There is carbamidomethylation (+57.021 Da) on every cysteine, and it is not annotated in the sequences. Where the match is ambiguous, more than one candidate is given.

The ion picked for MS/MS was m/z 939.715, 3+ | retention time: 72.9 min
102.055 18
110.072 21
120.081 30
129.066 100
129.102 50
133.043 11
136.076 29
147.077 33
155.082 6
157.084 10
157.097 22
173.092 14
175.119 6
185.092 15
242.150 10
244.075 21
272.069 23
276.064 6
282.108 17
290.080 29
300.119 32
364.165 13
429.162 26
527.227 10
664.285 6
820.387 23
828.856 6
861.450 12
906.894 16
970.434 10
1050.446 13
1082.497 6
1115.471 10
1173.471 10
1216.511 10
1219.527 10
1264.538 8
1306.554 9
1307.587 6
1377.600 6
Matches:
1. ECPSDECGAGVFMASHFDRHYCGK - 90%
Modified residues: only the fixed ones
Chemical formula: C117H169N35O39S4
Theoretical neutral mass: 2816.1200 Da
Share of listed intensity explained: 56%
Species: Homo sapiens
Measured neutral mass: 2816.123 Da
Peaks accounted for:
102.055: a1
110.072: Imm-H
120.081: Imm-F
129.102: y1-H2O
133.043: Imm-C(cam)
136.076: Imm-Y
272.069: b2-H2O
282.108: internal PSD-H2O
290.080: b2
300.119: internal PSD
364.165: y3
429.162: internal PSDE
527.227: y4
664.285: y5
820.387: y6
970.434: y17 2+
1050.446: y18 2+
1082.497: y8
1219.527: y9
1264.538: y22 2+
1306.554: y10
1377.600: y11

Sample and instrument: Origin (species): Homo sapiens. Sample conditions: material: peripheral blood mononuclear cells; treatment: inflammatory stimulation plus dexamethasone; extract: nuclear proteins; method: Q Exactive LC-MS/MS. For digestion, trypsin was used. Dissociation method: HCD.